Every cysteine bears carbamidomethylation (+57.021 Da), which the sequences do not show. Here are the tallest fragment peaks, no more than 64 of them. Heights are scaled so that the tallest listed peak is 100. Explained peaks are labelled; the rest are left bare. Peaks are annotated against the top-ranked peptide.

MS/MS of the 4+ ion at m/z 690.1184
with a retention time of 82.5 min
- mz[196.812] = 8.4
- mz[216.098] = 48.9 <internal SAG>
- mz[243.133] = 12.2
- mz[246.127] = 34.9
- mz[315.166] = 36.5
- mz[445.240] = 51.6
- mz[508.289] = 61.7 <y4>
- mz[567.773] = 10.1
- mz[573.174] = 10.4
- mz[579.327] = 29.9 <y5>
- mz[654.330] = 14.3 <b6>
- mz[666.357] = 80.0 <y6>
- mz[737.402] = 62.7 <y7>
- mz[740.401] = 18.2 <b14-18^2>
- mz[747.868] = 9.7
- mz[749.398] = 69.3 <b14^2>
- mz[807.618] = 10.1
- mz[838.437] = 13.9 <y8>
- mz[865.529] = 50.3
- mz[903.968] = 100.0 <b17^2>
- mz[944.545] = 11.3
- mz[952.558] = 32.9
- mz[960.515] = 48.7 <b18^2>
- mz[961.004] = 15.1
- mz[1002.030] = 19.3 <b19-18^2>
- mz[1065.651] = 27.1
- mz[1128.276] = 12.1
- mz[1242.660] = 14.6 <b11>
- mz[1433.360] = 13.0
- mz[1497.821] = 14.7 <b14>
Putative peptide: TARPNNPQLLHPSAPPDLTASAGIYR
How sure: 0.90
PTMs: none
Theoretical neutral mass: 2756.4358 Da
Error: +3.1 ppm
Matched intensity: 63%
Bonds covered: 9 of 25
Protein's organism: Mus musculus
Precursor neutral mass: 2756.444 Da

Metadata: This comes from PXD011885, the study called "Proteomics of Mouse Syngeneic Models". Sample origin: Mus musculus. Sample details: strain: CT26; tumor type: colorectal cancer; extract: membrane-enriched fraction. The protease here was trypsin. Measured on Q Exactive (HCD).